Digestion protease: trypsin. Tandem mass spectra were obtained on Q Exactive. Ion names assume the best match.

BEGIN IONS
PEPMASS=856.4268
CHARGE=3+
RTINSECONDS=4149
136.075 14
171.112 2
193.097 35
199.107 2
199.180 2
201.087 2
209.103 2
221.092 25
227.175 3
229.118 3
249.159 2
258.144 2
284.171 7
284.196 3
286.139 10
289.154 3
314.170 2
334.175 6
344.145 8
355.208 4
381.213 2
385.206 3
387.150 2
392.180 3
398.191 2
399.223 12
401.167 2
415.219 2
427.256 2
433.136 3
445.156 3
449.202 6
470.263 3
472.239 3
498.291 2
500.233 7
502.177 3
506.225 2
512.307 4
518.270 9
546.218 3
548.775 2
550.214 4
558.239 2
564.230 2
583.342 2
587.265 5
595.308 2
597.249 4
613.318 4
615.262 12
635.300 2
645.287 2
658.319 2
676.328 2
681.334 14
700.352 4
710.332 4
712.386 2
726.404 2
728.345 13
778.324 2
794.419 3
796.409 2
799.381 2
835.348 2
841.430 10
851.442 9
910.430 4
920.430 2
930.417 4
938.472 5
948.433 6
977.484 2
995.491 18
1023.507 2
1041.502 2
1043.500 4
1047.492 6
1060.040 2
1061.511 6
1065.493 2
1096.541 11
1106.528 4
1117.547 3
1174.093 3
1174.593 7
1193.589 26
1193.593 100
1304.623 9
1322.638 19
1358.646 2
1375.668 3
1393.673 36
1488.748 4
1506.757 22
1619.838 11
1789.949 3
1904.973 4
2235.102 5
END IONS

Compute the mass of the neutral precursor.
2566.259 Da, obtained as 3 × (m/z − 1.00728).

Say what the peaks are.
imm. Y = 136.08, internal GL = 171.11, a2 = 193.10, internal PT = 199.11, internal LI-CO = 199.18, internal AE = 201.09, internal AH = 209.10, b2 = 221.09, internal LI = 227.18, internal LD = 229.12, internal SGI = 258.14, y2 = 284.17, internal GLI = 284.20, internal DGL = 286.14, internal IAE = 314.17, b3 = 334.18, internal LDD = 344.15, y3 = 355.21, internal VDGL = 385.21, internal DVDG = 387.15, internal YLD = 392.18, internal DGLI = 399.22, internal IIAE = 427.26, internal DDVD = 445.16, b4 = 449.20, y4 = 518.27, b5-H2O = 546.22, y10^2 = 548.78, b5 = 564.23, b6-H2O = 645.29, y5 = 681.33, b7 = 778.32, y6 = 794.42, b8 = 835.35, y7 = 851.44, a9 = 920.43, b9-H2O = 930.42, y8 = 938.47, b9 = 948.43, y9-H2O = 977.48, y9 = 995.49, b10-H2O = 1043.50, y20^2 = 1060.04, b10 = 1061.51, y10 = 1096.54, y21^2 = 1117.55, y22^2 = 1174.09, b11 = 1174.59, y11 = 1193.59, y12-H2O = 1304.62, y12 = 1322.64, y13-H2O = 1375.67, y13 = 1393.67, y14-H2O = 1488.75, y14 = 1506.76, y15 = 1619.84, y17 = 1789.95, y18 = 1904.97

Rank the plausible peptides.
GYLDDVDGLIIAEPTGSGIYYAHK
P(correct): 0.99

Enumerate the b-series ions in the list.
b2, b3, b4, b5, b7, b8, b9, b10 and b11.

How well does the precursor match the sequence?
We calculate m/z 856.4270, so the error is -0.2 ppm.

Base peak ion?
m/z 1193.593 is due to y11, that is, the last 11 residues (PTGSGIYYAHK), charge 1+.

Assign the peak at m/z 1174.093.
m/z 1174.093: y22^2, the last 22 residues (LDDVDGLIIAEPTGSGIYYAHK), charge 2+.